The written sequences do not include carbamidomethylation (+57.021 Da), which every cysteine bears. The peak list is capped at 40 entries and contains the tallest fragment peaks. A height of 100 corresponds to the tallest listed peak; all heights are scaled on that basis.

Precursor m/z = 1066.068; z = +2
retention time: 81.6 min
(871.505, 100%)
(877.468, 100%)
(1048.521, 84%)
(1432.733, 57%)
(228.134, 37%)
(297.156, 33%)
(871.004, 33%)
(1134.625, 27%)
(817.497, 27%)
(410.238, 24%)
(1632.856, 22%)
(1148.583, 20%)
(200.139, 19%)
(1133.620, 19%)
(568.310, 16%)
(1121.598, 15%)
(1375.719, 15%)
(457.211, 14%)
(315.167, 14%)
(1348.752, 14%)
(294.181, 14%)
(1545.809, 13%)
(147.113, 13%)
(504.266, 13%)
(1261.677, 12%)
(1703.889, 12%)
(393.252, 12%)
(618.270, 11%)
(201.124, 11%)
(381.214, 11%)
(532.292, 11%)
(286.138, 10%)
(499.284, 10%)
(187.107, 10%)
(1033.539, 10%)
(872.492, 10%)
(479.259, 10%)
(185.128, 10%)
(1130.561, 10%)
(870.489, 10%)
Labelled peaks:
147.113 → y1
185.128 → int(LA)
200.139 → a2
201.124 → int(LS)
228.134 → b2
286.138 → int(LS[+27.9949]G)
297.156 → b3-H2O
315.167 → b3
410.238 → b4-H2O
499.284 → b5
504.266 → y4
568.310 → b6-H2O
877.468 → y7
1148.583 → y10
1261.677 → y11
1375.719 → y12
1432.733 → y13
1545.809 → y14
1632.856 → y15
1703.889 → y16
Proposed sequence: NLSLASIGNLS[+27.9949]GVPYLDELK, probability 0.85
PTMs: formylation on S11 | Elemental formula: C95H155N23O32 | Theoretical neutral mass: 2130.1209 Da | Cleavages seen: 12 of 19 | Source protein: Cytochrome b-c1 complex subunit 2, mitochondrial (PSYICH_LOCUS1411, A0A9P0G6Y1) | Protein positions: 423-442

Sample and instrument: This sample is of Psylliodes chrysocephalus origin. The study asks whether the microRNA pathway regulates obligatory summer dormancy (aestivation) in the cabbage stem flea beetle. Female adults fed dsRNA against Dicer-1 and Drosha, or control dsRNA against GFP, were sampled before aestivation (5 days) and during aestivation (15 days), with controls also at 30 days. Whole-body proteomes were compared by label-free quantification. Sample details: material: whole body, adult females (pool of 4). Proteins were subjected to digestion with trypsin. MS2 spectra: HCD, acquired on Q Exactive.